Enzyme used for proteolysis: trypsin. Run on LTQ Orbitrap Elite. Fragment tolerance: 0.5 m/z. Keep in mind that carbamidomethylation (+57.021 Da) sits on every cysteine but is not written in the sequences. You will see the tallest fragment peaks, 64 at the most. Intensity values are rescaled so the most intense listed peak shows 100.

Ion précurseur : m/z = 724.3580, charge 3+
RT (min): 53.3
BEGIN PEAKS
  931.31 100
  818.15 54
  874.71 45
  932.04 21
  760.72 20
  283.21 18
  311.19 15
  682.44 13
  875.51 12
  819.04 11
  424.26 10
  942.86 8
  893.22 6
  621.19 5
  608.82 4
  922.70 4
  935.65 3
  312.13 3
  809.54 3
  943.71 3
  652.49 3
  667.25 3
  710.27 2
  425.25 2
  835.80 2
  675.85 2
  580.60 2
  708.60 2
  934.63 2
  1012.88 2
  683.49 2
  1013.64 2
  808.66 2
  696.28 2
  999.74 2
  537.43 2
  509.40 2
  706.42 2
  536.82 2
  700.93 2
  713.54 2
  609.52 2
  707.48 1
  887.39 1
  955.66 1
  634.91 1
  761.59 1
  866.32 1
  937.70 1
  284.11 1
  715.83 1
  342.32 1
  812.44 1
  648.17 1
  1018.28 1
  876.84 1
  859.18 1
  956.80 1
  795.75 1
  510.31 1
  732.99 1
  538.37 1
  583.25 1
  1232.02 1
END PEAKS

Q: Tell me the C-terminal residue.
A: Arginine, i.e. R.

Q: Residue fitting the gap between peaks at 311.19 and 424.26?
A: Taking the difference yields 113.07, in agreement with leucine or isoleucine (L/I), residue mass 113.08.

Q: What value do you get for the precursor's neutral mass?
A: The m/z less the proton mass (1.00728), all multiplied by 3, is 2170.052 Da.

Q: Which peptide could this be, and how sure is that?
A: FYLIDGVFGSHPSTNTPYR
Probability correct: 0.99
Could also be: n/a

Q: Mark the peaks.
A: 931.31 -> y17²⁺, 818.15 -> y15²⁺, 874.71 -> y16²⁺, 760.72 -> y14²⁺, 283.21 -> a2, 311.19 -> b2, 682.44 -> y12²⁺, 424.26 -> b3, 621.19 -> y17³⁺, 608.82 -> y11²⁺, 935.65 -> y8, 652.49 -> b5, 425.25 -> b3+i, 580.60 -> y10²⁺, 808.66 -> b7

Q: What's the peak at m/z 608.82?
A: Assignment for m/z 608.82: y11²⁺, i.e. the last 11 residues (GSHPSTNTPYR), charge 2+.

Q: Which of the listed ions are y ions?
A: y8, y10, y11, y12, y14, y15, y16 and y17.

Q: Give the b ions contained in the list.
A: b2, b3, b5 and b7.

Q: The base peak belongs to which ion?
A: m/z 931.31, ion y17²⁺, the last 17 residues (LIDGVFGSHPSTNTPYR), charge 2+.